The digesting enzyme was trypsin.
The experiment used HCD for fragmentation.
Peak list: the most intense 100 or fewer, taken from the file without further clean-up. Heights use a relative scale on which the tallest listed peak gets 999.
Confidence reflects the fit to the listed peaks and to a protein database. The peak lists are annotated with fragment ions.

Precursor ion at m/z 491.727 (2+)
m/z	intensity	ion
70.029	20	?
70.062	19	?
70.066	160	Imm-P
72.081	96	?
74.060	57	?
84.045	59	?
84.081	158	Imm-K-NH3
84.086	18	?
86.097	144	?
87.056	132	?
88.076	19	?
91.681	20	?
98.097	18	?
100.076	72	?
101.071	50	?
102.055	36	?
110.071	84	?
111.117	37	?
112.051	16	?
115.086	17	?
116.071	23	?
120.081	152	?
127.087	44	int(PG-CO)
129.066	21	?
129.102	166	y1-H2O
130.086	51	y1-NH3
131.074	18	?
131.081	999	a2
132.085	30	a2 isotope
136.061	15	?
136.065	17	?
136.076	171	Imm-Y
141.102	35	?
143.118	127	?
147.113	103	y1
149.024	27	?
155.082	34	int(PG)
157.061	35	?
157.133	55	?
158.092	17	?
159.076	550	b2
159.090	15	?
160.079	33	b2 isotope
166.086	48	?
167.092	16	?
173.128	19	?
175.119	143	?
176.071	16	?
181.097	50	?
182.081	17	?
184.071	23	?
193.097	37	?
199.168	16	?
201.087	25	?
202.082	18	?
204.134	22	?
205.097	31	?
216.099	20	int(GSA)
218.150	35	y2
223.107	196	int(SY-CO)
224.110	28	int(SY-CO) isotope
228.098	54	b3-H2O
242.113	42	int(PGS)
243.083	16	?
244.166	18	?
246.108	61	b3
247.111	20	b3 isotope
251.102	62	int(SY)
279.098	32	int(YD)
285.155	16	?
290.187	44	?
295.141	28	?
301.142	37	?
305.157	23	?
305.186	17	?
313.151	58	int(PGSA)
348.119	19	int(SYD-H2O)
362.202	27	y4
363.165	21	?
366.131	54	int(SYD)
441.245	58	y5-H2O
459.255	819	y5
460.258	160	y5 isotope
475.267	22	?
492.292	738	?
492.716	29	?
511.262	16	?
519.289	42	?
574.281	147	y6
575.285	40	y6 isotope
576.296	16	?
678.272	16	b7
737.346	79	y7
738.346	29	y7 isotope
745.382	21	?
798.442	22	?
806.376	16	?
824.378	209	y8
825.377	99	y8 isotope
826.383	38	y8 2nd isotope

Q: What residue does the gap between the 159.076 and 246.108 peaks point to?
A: The spacing of 87.032 matches serine (S), whose residue mass is 87.032.

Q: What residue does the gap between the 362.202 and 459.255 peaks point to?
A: With a residue mass of 97.053, proline (P) matches the gap of 97.053.

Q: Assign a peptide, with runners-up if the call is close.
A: SASYDPGSAK
ID confidence: 99%

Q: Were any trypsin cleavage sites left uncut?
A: None present.

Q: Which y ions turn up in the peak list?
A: y1, y2, y4, y5, y6, y7 and y8.

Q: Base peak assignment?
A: The peak at m/z 131.081 is assigned to a2, which represents the first 2 residues (SA), charge 1+, minus CO.

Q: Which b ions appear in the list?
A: b2, b3 and b7.